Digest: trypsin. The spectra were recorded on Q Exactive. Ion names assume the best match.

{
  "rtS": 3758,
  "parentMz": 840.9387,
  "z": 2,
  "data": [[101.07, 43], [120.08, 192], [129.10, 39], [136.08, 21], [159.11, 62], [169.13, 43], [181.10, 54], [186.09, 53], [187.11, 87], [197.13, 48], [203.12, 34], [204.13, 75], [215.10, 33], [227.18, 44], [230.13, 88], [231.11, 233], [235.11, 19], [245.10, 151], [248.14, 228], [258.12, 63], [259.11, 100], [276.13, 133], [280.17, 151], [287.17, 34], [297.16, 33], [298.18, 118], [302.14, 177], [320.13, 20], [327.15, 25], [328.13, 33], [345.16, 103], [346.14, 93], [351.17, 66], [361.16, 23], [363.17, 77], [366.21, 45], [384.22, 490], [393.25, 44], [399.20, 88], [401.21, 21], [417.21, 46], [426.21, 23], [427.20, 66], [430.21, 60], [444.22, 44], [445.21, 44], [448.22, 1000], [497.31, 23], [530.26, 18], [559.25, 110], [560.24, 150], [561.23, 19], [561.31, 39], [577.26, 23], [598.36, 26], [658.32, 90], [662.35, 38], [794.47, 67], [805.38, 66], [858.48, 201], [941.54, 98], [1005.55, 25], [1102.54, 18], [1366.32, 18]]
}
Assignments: 101.07 = a_1; 120.08 = Imm-F; 129.10 = y_1-H2O; 169.13 = internal PV-CO; 187.11 = y_2-NH3; 197.13 = internal PV; 204.13 = y_2; 215.10 = internal VD; 235.11 = internal FS; 245.10 = internal PM(ox); 248.14 = a_2; 258.12 = b_2-H2O; 259.11 = b_2-NH3; 276.13 = b_2; 280.17 = internal PVT-H2O; 287.17 = y_3-CH4SO; 298.18 = internal PVT; 302.14 = internal SVD; 345.16 = b_3-H2O; 346.14 = b_3-NH3; 351.17 = y_3; 363.17 = b_3; 384.22 = y_4-CH4SO; 401.21 = internal SVDV; 430.21 = y_4-H2O; 444.22 = b_4-H2O; 445.21 = b_4-NH3; 448.22 = y_4; 497.31 = y_5-CH4SO; 559.25 = b_5-H2O; 560.24 = b_5-NH3; 561.31 = y_5; 577.26 = b_5; 598.36 = y_6-CH4SO; 658.32 = b_6-H2O; 662.35 = y_6; 805.38 = b_7-H2O; 858.48 = y_8; 1005.55 = y_9
Candidate: QFSVDVFPVTIPM(ox)GK
Assignment confidence: 0.99
Runners-up: nothing close
Modified residues: oxidation on M13; Formula: C78H121N17O22S; Calculated mass: 1679.8593 Da; Intensity explained: 78%; Cleavages seen: 10 of 14; Protein match: Elongation factor G (TPE_1984, S6A120); Measured neutral mass: 1679.863 Da; Residues whose order the peaks leave open: Q1-F2, V4-D5, P8-V9, G14-K15